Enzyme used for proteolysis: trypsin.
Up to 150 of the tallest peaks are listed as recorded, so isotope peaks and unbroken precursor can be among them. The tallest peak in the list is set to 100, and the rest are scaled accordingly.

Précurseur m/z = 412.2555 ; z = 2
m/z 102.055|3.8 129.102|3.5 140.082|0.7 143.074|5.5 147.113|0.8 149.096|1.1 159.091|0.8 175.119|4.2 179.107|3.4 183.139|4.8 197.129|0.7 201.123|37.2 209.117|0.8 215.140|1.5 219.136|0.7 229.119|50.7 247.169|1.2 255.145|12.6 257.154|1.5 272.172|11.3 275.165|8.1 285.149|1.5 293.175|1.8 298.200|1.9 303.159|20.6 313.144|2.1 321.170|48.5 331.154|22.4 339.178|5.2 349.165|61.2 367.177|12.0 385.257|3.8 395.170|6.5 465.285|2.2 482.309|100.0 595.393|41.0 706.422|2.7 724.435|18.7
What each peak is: 175.119 y1, 201.123 a2, 229.119 b2, 255.145 y2-NH3, 272.172 y2, 298.200 y5++, 385.257 y3, 595.393 y5
Best hit: DLPLIPR (confidence 30%); else DIPLLPR (confidence 30%); else DLLPIPR (confidence 25%)
Neutral mass: 822.496 Da